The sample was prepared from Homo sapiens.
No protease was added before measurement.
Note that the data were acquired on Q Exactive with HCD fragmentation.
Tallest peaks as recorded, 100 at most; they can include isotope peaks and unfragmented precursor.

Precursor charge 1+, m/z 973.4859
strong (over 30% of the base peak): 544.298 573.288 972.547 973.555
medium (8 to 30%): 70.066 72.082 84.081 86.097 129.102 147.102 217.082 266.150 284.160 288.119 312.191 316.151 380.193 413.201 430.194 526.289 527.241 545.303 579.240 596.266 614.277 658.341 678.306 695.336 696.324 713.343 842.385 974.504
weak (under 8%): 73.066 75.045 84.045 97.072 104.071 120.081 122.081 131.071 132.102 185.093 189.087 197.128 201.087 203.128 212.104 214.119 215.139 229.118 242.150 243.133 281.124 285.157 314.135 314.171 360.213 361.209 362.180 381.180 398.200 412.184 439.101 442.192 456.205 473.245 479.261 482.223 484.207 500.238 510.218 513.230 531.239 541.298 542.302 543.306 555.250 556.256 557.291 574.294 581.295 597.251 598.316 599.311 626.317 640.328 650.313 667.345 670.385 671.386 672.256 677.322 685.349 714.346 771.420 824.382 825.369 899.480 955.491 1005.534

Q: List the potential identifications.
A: SEVNPSVEL
How sure: 99%

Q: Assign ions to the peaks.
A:
70.066,imm P
72.082,imm V
84.045,imm E-H2O
86.097,imm L/I
132.102,y1
185.093,internal PS
189.087,a2
212.104,internal NP
214.119,internal VN
217.082,b2
229.118,internal EV
243.133,y2-H2O
266.150,internal PSV-H2O
284.160,internal PSV
316.151,b3
360.213,y3
398.200,internal VNPS
412.184,b4-H2O
413.201,internal PSVE
430.194,b4
510.218,b5-NH3
526.289,y5-H2O
527.241,b5
544.298,y5
545.303,y5 M+1
596.266,b6-H2O
597.251,b6-NH3
614.277,b6
640.328,y6-H2O
658.341,y6
685.349,a7
695.336,b7-H2O
696.324,b7-NH3
713.343,b7
714.346,b7 M+1
824.382,b8-H2O
825.369,b8-NH3
842.385,b8

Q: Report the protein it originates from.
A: Microtubule organization protein AKNA (AKNA, Q7Z591), residues 187 to 195.

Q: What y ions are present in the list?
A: y1, y3, y5 and y6.

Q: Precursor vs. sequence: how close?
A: The theoretical m/z is 973.4837, which gives an error of +2.3 ppm.